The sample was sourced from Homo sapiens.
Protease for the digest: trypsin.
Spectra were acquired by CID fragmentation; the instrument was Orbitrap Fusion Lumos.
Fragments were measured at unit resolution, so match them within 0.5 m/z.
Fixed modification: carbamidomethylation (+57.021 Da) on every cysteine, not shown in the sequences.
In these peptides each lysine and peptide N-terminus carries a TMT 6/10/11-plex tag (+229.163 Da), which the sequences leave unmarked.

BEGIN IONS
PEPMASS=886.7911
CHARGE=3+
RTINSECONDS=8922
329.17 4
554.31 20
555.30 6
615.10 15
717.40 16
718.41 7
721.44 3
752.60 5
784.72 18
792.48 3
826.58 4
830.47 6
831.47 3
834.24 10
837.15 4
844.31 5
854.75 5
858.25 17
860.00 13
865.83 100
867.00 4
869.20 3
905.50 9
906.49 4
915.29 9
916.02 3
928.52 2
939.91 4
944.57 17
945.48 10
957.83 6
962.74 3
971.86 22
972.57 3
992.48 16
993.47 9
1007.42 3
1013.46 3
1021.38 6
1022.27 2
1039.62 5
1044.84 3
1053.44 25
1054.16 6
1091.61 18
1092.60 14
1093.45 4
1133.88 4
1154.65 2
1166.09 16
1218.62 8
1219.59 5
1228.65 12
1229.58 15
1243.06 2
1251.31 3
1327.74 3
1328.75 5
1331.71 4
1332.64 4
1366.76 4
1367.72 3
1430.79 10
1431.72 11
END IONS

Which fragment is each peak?
329.17 (y3 +PGR), 554.31 (y5 +PQ), 717.40 (y6 +Y), 830.47 (y7 +L), 944.57 (y8 +N), 1091.61 (y9 +F), 1228.65 (y10 +H), 615.10 (y10++), 1327.74 (y11 +V), 834.24 (y14++ +PEI), 792.48 (b5), 905.50 (b6 +L), 992.48 (b7 +S), 1218.62 (b9 +PE), 1331.71 (b10 +I), 1430.79 (b11 +V), 784.72 (b12++ +H), 858.25 (b13++ +F), 915.29 (b14++ +N), 971.86 (b15++ +L), 1053.44 (b16++ +Y), 1166.09 (b18++ +PQ), 555.30 (y5 M+1), 831.47 (y7 M+1), 906.49 (b6 M+1), 945.48 (y8 M+1), 993.47 (b7 M+1), 1092.60 (y9 M+1), 1219.59 (b9 M+1), 1332.64 (b10 M+1)

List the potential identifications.
QM[Oxidation]ETGLSPEIVHFNLYPQPGR
ID confidence: 99%
Other candidates: none

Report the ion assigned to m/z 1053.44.
Peak at m/z 1053.44, assigned b16++: the first 16 residues (QMETGLSPEIVHFNLY), charge 2+.

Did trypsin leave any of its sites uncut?
Zero.